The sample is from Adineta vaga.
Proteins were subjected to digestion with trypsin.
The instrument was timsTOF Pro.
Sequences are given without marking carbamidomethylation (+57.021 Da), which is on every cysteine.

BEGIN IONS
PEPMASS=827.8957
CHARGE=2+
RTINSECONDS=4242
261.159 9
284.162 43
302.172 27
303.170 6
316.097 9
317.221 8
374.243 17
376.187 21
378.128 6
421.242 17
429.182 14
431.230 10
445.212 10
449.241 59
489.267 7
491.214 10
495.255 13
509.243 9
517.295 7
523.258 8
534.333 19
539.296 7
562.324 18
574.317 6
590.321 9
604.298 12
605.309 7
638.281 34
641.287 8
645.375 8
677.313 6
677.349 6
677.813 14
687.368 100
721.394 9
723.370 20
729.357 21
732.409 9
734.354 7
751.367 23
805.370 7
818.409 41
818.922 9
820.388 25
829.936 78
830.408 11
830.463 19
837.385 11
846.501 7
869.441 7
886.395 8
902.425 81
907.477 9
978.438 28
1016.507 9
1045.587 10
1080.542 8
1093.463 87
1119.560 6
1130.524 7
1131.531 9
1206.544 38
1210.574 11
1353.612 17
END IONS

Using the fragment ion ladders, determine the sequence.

The precursor at m/z 827.8957 with charge 2+ has a neutral mass of 1653.777 Da.

y series, C-terminal residue first, counted from water plus a proton (19.018):
y ion 317.221: +298.203 = a gap of unknown composition
y ion 374.243: +57.022 = G
y ion 489.267: +115.024 = D
y ion 590.321: +101.054 = T
y ion 687.368: +97.047 = P
y ion 818.409: +131.041 = M
y ion 978.438: +160.029 = C(+57.02)
y ion 1093.463: +115.025 = D
y ion 1206.544: +113.081 = L/I
y ion 1353.612: +147.068 = F
Last y ion to MH+: 301.17 = a gap of unknown composition

Beginning at a proton (1.007), read the b ions from the N-terminus:
b ion 302.172: +301.165 = a gap of unknown composition
b ion 449.241: +147.069 = F
b ion 562.324: +113.083 = L/I
b ion 677.349: +115.025 = D
b ion 837.385: +160.036 = C(+57.02)

Putting the steps together: [301.165]FLDCMPTDG[298.203]. This is not a full sequence. Leu and Ile weigh the same, so both are written L.

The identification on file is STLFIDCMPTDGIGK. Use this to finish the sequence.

- STL: calculated 301.164, observed 301.165
- IGK: calculated 298.200, observed 298.203
Calculated mass 1653.774 Da; observed 1653.777 Da.

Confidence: very strong, 99%
Peak labels: y7 = 687.368 | y10 = 1093.463 | b4 = 449.241 | b3-H2O = 284.162 | y8 = 818.409 | y11 = 1206.544 | y9 = 978.438 | b3 = 302.172 | int FID = 376.187 | b5 = 562.324 | y4 = 374.243 | y12 = 1353.612 | a4 = 421.242 | b7 = 837.385 | b4-H2O = 431.230 | y6 = 590.321 | int LF = 261.159 | y3 = 317.221 | y5 = 489.267 | b6 = 677.349 | y12++ = 677.313